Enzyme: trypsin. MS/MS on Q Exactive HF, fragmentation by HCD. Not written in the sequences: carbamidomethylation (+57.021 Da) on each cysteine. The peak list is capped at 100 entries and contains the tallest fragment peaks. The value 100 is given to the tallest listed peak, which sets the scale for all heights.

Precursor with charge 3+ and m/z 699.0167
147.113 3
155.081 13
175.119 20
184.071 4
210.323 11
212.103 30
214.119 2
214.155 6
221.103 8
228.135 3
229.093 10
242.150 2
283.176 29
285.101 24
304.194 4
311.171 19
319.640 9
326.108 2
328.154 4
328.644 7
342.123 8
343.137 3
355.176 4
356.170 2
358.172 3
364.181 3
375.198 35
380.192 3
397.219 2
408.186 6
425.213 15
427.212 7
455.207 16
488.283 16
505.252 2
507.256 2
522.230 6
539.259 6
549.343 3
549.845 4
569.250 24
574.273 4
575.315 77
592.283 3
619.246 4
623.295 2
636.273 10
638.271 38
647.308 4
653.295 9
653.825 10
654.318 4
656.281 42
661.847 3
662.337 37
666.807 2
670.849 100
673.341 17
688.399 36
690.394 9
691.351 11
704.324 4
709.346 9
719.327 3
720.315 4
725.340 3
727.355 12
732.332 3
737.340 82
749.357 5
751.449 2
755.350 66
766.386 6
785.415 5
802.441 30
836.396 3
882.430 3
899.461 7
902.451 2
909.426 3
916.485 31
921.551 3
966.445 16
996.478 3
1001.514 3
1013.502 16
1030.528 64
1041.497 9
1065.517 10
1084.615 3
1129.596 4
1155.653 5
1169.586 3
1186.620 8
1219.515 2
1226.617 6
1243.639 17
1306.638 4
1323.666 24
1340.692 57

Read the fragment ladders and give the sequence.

Neutral mass 2094.028 Da (precursor m/z 699.0167, 3+).

y series (read from the C-terminus; start 19.018, water plus a proton):
y1 175.119: +156.101 = R
y3 375.198: +200.079 = a gap (could be A + E, in either order)
y4 488.283: +113.085 = L/I
y5 575.315: +87.032 = S
y6 688.399: +113.084 = L/I
y7 802.441: +114.042 = N
y8 916.485: +114.044 = N
y9 1030.528: +114.043 = N
y10 1129.596: +99.068 = V
y11 1186.620: +57.024 = G
y12 1243.639: +57.019 = G
y13 1340.692: +97.053 = P
From the final y ion to the full peptide (MH+): 754.34 = residues not identified by this step

Start at 1.007 (a proton) and follow the b series from the N-terminus:
b2 285.101: +284.094 = a gap (could be H + M(+15.99), in either order)
b3 342.123: +57.022 = G
b4 455.207: +113.084 = L/I
b5 569.250: +114.043 = N
b6 656.281: +87.031 = S
b7 755.350: +99.069 = V
b9 909.426: +154.076 = a gap (could be G + P, in either order)
b10 966.445: +57.019 = G
b11 1065.517: +99.072 = V

These steps get as far as <gap 284.094>GLNSVPGGVNNNLSL<gap 200.079>R, leaving the gaps open. Read L as L or I.

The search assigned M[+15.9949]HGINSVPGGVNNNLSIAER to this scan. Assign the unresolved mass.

Gap 284.094 -> M[+15.9949]H (284.094)
Gap 200.079 -> AE (200.080)
Whole peptide: calculated 2094.028 Da, measured 2094.028.

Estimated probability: 0.99
Explained peaks: 155.081 internal PG | 175.119 y1 | 212.103 internal PGG | 214.119 internal VN | 221.103 b2-CH4SO | 228.135 internal IN | 229.093 internal NN | 285.101 b2 | 311.171 internal VPGG | 319.640 b6-H2O^2 | 328.644 b6^2 | 342.123 b3 | 343.137 internal NNN | 358.172 y3-NH3 | 375.198 y3 | 425.213 internal PGGVN | 427.212 a4 | 455.207 b4 | 488.283 y4 | 505.252 b5-CH4SO | 507.256 y9-NH3^2 | 539.259 internal PGGVNN | 569.250 b5 | 575.315 y5 | 592.283 b6-CH4SO | 638.271 b6-H2O | 647.308 b13^2 | 656.281 b6 | 661.847 y13-H2O^2 | 662.337 y13-NH3^2 | 670.849 y13^2 | 688.399 y6 | 691.351 b7-CH4SO | 704.324 b14^2 | 727.355 a7 | 737.340 b7-H2O | 755.350 b7 | 785.415 y7-NH3 | 802.441 y7 | 899.461 y8-NH3 | 902.451 b10-CH4SO | 909.426 b9 | 916.485 y8 | 966.445 b10 | 1001.514 b11-CH4SO | 1013.502 y9-NH3 | 1030.528 y9 | 1065.517 b11 | 1129.596 y10 | 1169.586 y11-NH3 | 1186.620 y11 | 1226.617 y12-NH3 | 1243.639 y12 | 1323.666 y13-NH3 | 1340.692 y13